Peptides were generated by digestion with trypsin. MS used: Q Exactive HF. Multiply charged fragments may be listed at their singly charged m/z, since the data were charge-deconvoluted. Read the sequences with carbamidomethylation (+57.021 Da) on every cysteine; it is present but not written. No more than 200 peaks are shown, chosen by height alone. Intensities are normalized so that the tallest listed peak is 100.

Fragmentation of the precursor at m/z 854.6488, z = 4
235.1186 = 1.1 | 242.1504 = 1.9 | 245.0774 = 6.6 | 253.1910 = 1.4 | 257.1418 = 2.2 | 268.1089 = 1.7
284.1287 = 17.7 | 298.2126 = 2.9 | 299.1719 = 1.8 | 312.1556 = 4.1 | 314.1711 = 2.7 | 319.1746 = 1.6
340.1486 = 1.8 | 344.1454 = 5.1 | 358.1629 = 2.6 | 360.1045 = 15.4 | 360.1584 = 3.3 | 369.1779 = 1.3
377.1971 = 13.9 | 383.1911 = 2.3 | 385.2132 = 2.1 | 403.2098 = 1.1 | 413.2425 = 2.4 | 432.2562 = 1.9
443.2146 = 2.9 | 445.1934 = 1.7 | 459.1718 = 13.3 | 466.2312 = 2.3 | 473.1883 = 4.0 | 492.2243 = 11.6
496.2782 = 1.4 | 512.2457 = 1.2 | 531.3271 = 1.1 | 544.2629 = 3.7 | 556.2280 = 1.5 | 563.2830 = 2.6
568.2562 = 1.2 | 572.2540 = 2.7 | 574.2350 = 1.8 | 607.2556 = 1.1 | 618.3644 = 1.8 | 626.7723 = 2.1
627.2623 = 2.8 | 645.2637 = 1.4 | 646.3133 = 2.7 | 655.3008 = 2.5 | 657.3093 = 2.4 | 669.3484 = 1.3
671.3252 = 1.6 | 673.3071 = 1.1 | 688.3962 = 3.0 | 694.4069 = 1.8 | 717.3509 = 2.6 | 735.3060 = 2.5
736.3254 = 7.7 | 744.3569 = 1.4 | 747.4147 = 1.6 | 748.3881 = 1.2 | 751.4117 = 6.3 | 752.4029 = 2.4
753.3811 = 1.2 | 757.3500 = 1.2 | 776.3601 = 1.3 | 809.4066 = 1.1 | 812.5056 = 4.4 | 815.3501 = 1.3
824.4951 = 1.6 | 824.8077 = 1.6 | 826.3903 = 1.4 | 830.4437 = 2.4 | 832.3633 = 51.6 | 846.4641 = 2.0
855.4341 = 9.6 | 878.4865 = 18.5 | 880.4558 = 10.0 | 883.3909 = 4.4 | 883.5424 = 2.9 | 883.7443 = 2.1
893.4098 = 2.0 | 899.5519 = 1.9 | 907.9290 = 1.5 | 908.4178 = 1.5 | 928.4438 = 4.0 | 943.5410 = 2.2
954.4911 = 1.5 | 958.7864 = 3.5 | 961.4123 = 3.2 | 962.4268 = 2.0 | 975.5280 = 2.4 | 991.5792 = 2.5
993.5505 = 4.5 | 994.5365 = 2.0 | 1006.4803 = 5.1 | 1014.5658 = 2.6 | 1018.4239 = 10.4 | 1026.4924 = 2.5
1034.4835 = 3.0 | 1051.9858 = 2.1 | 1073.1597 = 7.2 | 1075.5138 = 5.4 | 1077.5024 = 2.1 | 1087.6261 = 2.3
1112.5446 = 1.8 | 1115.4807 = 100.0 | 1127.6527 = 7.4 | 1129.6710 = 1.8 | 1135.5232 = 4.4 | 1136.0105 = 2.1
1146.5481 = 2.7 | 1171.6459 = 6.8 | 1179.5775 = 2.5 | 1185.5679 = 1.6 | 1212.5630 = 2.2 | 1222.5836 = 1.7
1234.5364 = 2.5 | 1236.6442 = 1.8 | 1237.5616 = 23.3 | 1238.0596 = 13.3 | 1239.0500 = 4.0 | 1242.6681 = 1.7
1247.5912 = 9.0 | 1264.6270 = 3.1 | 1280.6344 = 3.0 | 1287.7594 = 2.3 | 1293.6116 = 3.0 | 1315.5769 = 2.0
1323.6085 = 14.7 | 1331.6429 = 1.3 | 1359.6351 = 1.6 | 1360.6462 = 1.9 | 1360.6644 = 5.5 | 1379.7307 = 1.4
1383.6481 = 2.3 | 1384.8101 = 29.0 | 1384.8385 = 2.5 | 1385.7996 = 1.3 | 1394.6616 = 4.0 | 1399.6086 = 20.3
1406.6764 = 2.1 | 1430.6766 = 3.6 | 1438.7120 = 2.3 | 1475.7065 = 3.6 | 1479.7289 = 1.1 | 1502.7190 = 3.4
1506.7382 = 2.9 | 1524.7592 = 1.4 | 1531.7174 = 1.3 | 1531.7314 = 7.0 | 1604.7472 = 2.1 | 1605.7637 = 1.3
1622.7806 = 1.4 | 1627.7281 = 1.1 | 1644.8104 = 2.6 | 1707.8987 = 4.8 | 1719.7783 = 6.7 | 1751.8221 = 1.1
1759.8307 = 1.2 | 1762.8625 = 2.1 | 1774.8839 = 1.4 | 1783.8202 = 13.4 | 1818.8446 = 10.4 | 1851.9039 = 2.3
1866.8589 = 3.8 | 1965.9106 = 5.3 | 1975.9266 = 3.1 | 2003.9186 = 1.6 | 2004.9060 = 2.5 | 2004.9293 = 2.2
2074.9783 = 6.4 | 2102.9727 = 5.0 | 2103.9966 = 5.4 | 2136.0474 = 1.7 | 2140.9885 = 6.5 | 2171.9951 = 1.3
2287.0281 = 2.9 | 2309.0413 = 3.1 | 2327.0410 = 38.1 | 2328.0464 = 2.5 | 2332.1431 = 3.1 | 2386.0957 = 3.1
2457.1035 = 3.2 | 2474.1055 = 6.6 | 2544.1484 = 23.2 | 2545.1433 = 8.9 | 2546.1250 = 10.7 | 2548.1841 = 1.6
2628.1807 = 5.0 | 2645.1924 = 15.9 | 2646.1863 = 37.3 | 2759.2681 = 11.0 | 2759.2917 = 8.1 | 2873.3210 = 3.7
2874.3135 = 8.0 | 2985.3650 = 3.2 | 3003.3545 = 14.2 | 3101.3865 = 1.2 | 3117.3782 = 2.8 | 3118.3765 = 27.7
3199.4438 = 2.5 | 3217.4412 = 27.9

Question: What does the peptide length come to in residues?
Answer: Residue count: 31.

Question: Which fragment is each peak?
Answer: 377.1971 -> y3 | 492.2243 -> y4 | 607.2556 -> y5 | 735.3060 -> y7 | 832.3633 -> y8 | 961.4123 -> y9 | 1018.4239 -> y10 | 1115.4807 -> y11 | 626.7723 -> y12++ | 1399.6086 -> y13 | 1627.7281 -> y15 | 1783.8202 -> y16 | 1006.4803 -> y18++ | 671.3252 -> y18+++ | 2140.9885 -> y19 | 1135.5232 -> y20++ | 757.3500 -> y20+++ | 2327.0410 -> y21 | 776.3601 -> y21+++ | 2474.1055 -> y22 | 1237.5616 -> y22++ | 2646.1863 -> y24 | 1323.6085 -> y24++ | 2759.2681 -> y25 | 2874.3135 -> y26 | 958.7864 -> y26+++ | 3003.3545 -> y27 | 3118.3765 -> y28 | 3217.4412 -> y29 | 1073.1597 -> y29+++ | 298.2126 -> b3 | 413.2425 -> b4 | 657.3093 -> b6 | 815.3501 -> y8-NH3 | 1234.5364 -> y12-H2O | 2309.0413 -> y21-H2O | 2457.1035 -> y22-NH3 | 2628.1807 -> y24-H2O | 2985.3650 -> y27-H2O | 3101.3865 -> y28-NH3 | 3199.4438 -> y29-H2O | 1360.6644 -> b25-H2O++ | 235.1186 -> HP internal | 245.0774 -> DE internal | 314.1711 -> VVD internal | 340.1486 -> EDI-H2O internal | 344.1454 -> VDE internal | 358.1629 -> EDI internal | 360.1045 -> DED internal | 443.2146 -> VVDE internal | 459.1718 -> VDED internal | 473.1883 -> DEDI internal | 1238.0596 -> y22++ isotope | 2328.0464 -> y21 isotope

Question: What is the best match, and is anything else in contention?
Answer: VVVDEDITAFGEELDRLDFHPGEPGADDAMR
Conf.: 0.99

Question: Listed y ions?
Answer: y3, y4, y5, y7, y8, y9, y10, y11, y12, y13, y15, y16, y18, y19, y20, y21, y22, y24, y25, y26, y27, y28 and y29.

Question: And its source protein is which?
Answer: DUF5129 domain-containing protein (SRIMR7_04930, A0ABY3YVE8), residues 231 to 261.